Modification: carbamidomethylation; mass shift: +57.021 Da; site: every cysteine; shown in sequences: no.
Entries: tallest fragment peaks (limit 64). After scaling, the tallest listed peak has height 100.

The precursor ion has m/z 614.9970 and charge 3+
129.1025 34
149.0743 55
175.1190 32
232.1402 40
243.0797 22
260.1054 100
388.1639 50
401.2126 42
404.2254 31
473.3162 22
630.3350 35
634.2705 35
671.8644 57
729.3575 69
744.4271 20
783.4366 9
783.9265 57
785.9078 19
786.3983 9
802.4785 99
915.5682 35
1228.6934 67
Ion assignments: {"y1": 175.1190, "y2": 232.1402, "y4": 473.3162, "y7": 802.4785, "y8": 915.5682, "y11": 1228.6934, "y12++": 671.8644, "b2": 260.1054, "b3": 388.1639, "y14-H2O++": 783.4366, "y14-NH3++": 783.9265, "b2-NH3": 243.0797}
Rank 1: MQQLNPSEISEIIKGR
Conf.: confident, 99%
Alternatives: none in contention
Modifications: none | Precursor error: +1.2 ppm | Explained intensity: 63% | Backbone bonds with an ion: 9 of 15 | Measured neutral mass: 1841.969 Da

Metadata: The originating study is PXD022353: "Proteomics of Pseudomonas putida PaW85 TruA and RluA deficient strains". Biological source: Pseudomonas putida KT2440. Recorded for this sample: strain: PaW85 (KT2440 isogenic); material: whole cells; genotype: truA deletion; medium: M9 glucose + casamino acids; time: mid-log phase. Digestion protease: trypsin. The peptides were measured on LTQ Orbitrap XL.